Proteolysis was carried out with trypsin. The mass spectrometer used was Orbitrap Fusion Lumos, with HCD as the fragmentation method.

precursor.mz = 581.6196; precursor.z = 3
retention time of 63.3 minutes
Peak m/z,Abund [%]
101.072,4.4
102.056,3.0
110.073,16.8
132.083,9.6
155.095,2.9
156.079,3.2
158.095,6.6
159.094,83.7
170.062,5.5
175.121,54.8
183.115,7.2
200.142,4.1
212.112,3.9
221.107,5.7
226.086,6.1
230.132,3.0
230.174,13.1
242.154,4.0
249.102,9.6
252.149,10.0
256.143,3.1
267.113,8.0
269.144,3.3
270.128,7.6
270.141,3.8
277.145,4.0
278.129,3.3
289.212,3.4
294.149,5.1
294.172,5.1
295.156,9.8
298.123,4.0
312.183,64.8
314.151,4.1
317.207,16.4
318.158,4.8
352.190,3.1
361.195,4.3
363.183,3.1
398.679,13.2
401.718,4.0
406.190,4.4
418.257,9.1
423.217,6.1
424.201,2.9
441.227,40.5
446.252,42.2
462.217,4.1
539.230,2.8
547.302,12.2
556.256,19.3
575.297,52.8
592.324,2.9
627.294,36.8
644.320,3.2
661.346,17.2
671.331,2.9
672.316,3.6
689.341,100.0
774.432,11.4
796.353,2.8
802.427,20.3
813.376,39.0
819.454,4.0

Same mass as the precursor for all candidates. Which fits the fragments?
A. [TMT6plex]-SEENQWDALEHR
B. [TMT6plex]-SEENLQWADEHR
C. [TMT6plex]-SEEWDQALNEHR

B fits best.

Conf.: almost certain
Peak annotations:
689.341 → b4
159.094 → imm(W)
312.183 → y2
175.121 → y1
575.297 → b3
446.252 → b2
441.227 → y3
813.376 → y6
627.294 → y5
802.427 → b5
556.256 → y4
661.346 → a4
110.073 → imm(H)
317.207 → b1
398.679 → y6-NH3 2+
230.174 → intact tag
547.302 → a3
774.432 → a5
295.156 → y2-NH3
249.102 → internal-EH-H2O
418.257 → a2
267.113 → internal-EH
158.095 → y1-NH3
423.217 → y3-H2O
294.172 → y2-H2O
101.072 → imm(Q)
314.151 → y5 2+
462.217 → y7-H2O 2+
242.154 → internal-LQ
212.112 → y3-H2O 2+
672.316 → b4-NH3
289.212 → a1
102.056 → imm(E)
671.331 → b4-H2O
424.201 → y3-NH3
796.353 → y6-NH3
539.230 → y4-NH3